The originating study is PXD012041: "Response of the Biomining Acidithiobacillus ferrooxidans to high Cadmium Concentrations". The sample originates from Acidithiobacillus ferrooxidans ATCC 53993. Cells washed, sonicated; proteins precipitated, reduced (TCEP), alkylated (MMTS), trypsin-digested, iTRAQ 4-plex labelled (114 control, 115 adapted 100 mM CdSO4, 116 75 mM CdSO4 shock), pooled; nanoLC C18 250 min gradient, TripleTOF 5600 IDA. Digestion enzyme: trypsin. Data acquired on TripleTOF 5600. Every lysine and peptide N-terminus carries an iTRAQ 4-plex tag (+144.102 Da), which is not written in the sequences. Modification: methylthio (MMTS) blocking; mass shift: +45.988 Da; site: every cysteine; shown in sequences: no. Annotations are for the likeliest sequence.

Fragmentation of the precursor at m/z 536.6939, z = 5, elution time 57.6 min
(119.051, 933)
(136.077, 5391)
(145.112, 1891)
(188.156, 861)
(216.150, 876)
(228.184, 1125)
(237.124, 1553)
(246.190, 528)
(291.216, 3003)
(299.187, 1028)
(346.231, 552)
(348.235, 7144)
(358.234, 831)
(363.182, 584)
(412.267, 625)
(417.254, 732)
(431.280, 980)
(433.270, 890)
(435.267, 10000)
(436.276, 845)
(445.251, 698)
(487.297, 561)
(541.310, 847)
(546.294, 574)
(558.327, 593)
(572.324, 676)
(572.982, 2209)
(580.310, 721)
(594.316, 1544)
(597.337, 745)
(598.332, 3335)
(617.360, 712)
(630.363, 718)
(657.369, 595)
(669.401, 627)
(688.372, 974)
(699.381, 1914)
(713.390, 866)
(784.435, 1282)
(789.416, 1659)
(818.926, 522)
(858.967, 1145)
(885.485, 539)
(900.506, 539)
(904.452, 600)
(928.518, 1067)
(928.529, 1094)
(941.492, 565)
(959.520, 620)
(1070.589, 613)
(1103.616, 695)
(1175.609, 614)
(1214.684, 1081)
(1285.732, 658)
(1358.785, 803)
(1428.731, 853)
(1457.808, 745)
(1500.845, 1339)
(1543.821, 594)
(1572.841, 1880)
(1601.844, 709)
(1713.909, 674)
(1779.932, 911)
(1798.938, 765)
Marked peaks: y1 +K (291.216), y2 +G (348.235), y3 +S (435.267), y4 +Y (598.332), y5 +T (699.381), b1 +A (216.150), b2 +M[Oxidation] (363.182), b13+++ (594.316), b14++ +T (941.492), y3-H2O (417.254), y4-H2O (580.310), b3-CH4SO (412.267), b4-CH4SO (541.310), b6-CH4SO (928.529), immonium Y (136.077)
Possible identities:
* AM[Oxidation]LEKDTGKVSGDTVTYSGK 0.90
Theoretical neutral mass: 2678.4284 Da | Precursor mass error: +1.8 ppm | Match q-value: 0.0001 | Protein: Rusticyanin (rus, B7JAQ0) | Residues: 49-68 | Protein's organism: Acidithiobacillus ferrooxidans | Residues the ladder does not order: L3-D13